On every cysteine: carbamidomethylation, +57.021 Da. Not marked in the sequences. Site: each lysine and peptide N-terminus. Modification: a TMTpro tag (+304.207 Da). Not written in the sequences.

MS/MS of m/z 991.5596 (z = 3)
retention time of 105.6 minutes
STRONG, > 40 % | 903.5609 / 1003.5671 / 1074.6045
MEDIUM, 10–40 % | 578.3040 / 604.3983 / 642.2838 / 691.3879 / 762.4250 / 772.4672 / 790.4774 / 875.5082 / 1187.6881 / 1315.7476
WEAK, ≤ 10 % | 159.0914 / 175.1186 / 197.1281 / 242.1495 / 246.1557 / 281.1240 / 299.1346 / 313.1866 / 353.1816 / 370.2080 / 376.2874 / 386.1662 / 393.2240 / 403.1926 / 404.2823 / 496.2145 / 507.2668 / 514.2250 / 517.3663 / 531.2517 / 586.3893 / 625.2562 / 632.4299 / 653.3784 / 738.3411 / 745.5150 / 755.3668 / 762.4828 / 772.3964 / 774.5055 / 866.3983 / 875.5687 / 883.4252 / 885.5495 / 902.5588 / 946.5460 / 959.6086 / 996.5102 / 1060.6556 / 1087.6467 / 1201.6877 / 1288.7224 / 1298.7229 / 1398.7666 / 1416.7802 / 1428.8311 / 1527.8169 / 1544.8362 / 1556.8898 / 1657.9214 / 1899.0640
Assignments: y(1) +R (175.1186); y(2) +A (246.1557); y(3) +F (393.2240); y(4) +N (507.2668); y(5) +A (578.3040); y(6) +I (691.3879); y(7) +A (762.4250); y(8) +L (875.5082); y(9) +A (946.5460); y(10) +G (1003.5671); y(11) +A (1074.6045); y(12) +L (1187.6881); y(13) +Q (1315.7476); y(14) +L (1428.8311); y(15) +Q (1556.8898); b(1) +V (404.2823); b(2) +L (517.3663); b(3) +S (604.3983); b(4) +W (790.4774); b(5) +I (903.5609); b(7) +PS (1087.6467); b(8) +N (1201.6877); b(9) +S (1288.7224); b(10) +Q (1416.7802); b(11) +Q (1544.8362); b(12) +L (1657.9214); b(14) +QL (1899.0640); y(13)-17 (1298.7229); b(3)-18 (586.3893); b(4)-18 (772.4672); b(5)-18 (885.5495); b(10)-18 (1398.7666); b(11)-17 (1527.8169); a(1) (376.2874); a(4) (762.4828); a(5) (875.5687); QL internal (242.1495); PSN-18 internal (281.1240); PSN internal (299.1346); QLA internal (313.1866); QQL internal (370.2080); PSNS internal (386.1662); PSNSQ internal (514.2250); PSNSQQ internal (642.2838); immonium W (159.0914)
Assignment: VLSWIPSNSQQLQLAGALAIANFAR
Estimated confidence: 0.99
Mods: only the fixed ones; Elemental formula: C129[13C]7H219N35[15N]2O37; Calculated mass: 2971.6568 Da; Precursor mass error: +0.1 ppm; Intensity explained: 89%; Protein: Rap1 GTPase-GDP dissociation stimulator 1 (Rap1gds1, A0A0G2K1D2); Protein positions: 321-345; Organism: Rattus norvegicus; Precursor neutral mass: 2971.657 Da

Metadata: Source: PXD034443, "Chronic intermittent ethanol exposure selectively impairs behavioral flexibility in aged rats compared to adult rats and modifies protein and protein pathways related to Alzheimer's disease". Organism(s): Rattus norvegicus. Conditions of this sample: material: hippocampus; time: aged (70 weeks old at start); tmt mix: ethanol gavage and water gavage rats; fraction: 17. Peptides were produced with trypsin as the protease. The measurements were made on Q Exactive HF.